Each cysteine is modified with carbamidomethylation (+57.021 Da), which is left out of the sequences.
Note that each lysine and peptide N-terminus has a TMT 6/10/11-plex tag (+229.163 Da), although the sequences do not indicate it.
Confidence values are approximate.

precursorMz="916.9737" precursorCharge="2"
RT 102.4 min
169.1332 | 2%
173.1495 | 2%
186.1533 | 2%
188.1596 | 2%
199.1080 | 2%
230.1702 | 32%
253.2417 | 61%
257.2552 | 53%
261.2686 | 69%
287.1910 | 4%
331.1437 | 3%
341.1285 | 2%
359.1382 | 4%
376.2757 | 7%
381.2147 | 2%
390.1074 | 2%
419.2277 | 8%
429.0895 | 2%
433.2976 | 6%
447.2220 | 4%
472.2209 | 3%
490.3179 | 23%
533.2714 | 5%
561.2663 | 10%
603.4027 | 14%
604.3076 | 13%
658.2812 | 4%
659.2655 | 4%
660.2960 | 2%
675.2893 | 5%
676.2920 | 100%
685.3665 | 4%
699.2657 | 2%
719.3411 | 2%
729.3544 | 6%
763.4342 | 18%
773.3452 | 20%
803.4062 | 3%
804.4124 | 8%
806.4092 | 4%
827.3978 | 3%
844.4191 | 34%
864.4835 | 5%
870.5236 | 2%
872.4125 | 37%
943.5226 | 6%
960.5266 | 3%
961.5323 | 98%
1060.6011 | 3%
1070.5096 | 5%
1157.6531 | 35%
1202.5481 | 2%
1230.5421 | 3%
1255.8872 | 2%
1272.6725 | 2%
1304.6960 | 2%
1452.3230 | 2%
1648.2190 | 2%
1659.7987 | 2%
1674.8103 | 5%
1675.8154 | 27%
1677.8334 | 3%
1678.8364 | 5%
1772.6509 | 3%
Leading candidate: GCNDPVPTCLGGK (prob. 0.99)
Chemical formula: C71[13C]8H131N19[15N]2O24S2 | Calculated monoisotopic mass: 1831.9326 Da | Error: +0.1 ppm | Bonds covered: 12 of 12 | Measured neutral mass: 1831.933 Da | Order not shown by the fragments: none
Peak annotations: y(1) at 376.2757, y(2) at 433.2976, y(3) at 490.3179, y(4) at 603.4027, y(5) at 763.4342, y(6) at 864.4835, y(7) at 961.5323, y(8) at 1060.6011, y(9) at 1157.6531, y(10) at 1272.6725, b(1) at 287.1910, b(2) at 447.2220, b(3) at 561.2663, b(4) at 676.2920, b(5) at 773.3452, b(6) at 872.4125, b(8) at 1070.5096, b(9) at 1230.5421, y(7)-H2O at 943.5226, b(4)-H2O at 658.2812, b(4)-NH3 at 659.2655, a(2) at 419.2277, a(3) at 533.2714, a(6) at 844.4191, a(9) at 1202.5481, int PT at 199.1080, int CLG at 331.1437, int PTC-H2O at 341.1285, int PTC at 359.1382, int CND at 390.1074, int PTCL at 472.2209, tag ion at 230.1702

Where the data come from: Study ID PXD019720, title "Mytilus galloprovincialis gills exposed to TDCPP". The sample originates from Mytilus galloprovincialis. Conditions of this sample: run type: fraction series; material: gills; mixed conditions: control, solvent control (acetone) and TDCPP 10 µg/L at 7 and 28 days; extract: high pH reversed-phase peptide fraction; fraction: fraction 4. Enzymatic digestion was performed using trypsin. Instrument used: LTQ Orbitrap Elite.